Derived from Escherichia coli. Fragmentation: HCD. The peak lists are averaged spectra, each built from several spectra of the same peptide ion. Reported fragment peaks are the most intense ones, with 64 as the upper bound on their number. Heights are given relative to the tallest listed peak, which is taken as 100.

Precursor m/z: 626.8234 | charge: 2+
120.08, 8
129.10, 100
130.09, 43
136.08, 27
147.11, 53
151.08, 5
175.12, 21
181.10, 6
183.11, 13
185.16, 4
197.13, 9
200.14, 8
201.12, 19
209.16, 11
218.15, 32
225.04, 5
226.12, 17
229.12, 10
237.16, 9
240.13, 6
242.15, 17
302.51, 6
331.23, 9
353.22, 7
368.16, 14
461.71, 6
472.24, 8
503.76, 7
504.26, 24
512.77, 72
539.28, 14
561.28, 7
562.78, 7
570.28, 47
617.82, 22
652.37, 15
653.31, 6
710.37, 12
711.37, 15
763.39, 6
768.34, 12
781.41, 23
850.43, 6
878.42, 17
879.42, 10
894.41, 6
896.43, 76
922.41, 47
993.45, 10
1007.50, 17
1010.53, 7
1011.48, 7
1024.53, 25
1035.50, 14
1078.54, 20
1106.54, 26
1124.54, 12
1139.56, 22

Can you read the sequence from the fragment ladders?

Neutral precursor mass: 1251.632 Da, from m/z 626.8234 at charge 2+.

Beginning at water plus a proton (19.018), read the y ions from the C-terminus:
y1 147.11: +128.09 = K
y2 218.15: +71.04 = A
y3 331.23: +113.08 = L/I
y 539.28: +208.05 = unidentified residues
y 652.37: +113.09 = L/I
y 781.41: +129.04 = E
y 896.43: +115.02 = D
y 1024.53: +128.10 = K
y 1139.56: +115.03 = D
Delta (MH+ - last y): 113.08 = L/I

b ladder, starting at 1.007 for a proton, read from the N-terminus:
b2 229.12: +228.11 = a gap, perhaps D + L/I, or E + V, or M + P
b4 472.24: +243.12 = a gap, perhaps D + K, or G + W, or R + S
b 922.41: +450.17 = unidentified residues
b 1035.50: +113.09 = L/I
b 1106.54: +71.04 = A
What remains between the final b ion and the whole peptide (MH+, less water)? 128.09 = K

So far the sequence reads LDKDEL<gap 208.05>LAK, with masses in place of the unread parts. Mass does not tell L from I, so L stands for either.

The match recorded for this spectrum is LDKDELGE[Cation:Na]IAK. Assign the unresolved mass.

Gap 208.05 -> GE[Cation:Na] (208.046)
Total: 1251.632 Da calculated, 1251.632 Da from the precursor.

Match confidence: 0.99
Explained peaks: 147.11 = y1, 218.15 = y2, 331.23 = y3, 539.28 = y5, 652.37 = y6, 781.41 = y7, 896.43 = y8, 1024.53 = y9, 512.77 = y9^2+, 1139.56 = y10, 570.28 = y10^2+, 229.12 = b2, 472.24 = b4, 922.41 = b8, 461.71 = b8^2+, 1035.50 = b9, 1106.54 = b10, 129.10 = y1-18, 130.09 = y1-17, 200.14 = y2-18, 763.39 = y7-18, 878.42 = y8-18, 879.42 = y8-17, 1007.50 = y9-17, 503.76 = y9-18^2+, 504.26 = y9-17^2+, 561.28 = y10-18^2+, 201.12 = a2, 894.41 = a8, 1078.54 = a10, 617.82 = prec-18^2+